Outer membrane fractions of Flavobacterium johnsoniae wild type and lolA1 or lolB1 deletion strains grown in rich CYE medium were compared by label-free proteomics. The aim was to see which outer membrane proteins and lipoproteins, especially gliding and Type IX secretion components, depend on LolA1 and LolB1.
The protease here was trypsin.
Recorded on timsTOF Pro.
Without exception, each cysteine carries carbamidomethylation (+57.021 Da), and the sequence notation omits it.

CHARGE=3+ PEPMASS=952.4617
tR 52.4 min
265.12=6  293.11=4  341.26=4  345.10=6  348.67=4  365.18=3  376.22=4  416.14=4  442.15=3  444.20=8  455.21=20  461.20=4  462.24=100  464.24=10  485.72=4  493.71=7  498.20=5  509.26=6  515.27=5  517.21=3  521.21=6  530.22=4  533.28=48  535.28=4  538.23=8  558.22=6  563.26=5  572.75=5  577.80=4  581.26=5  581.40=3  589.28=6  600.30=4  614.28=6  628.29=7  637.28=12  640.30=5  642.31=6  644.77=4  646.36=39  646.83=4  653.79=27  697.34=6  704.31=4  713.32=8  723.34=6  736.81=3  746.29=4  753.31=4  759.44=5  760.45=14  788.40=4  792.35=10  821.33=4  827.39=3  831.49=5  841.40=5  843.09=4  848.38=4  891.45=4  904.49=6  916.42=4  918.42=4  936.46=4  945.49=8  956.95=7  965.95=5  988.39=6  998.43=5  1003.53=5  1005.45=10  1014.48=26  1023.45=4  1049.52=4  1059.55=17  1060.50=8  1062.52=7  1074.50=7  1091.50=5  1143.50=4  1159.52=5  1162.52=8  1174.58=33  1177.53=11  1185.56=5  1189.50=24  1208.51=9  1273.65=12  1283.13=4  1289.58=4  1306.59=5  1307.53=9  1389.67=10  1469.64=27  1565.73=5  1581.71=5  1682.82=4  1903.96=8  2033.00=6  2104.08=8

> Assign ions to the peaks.
y3: 365.18
y4: 462.24
y5: 533.28
y6: 646.36
y7: 759.44
y9: 945.49
y11: 1059.55
y12: 1174.58
y13: 1273.65
b2: 293.11
b7: 848.38
b12: 1306.59
b13: 1469.64
y5-H2O: 515.27
y19-NH3: 1903.96
b5-H2O: 614.28
b11-H2O: 1189.50
b12-NH3: 1289.58
b14-NH3: 1565.73
a2: 265.12
internal DGGD: 345.10
internal VYL: 376.22
internal PELD: 455.21

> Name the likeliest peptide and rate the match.
EYPELDTSASNVYLVDGGDALLAPMSK
P(correct): 99%
Also possible: none found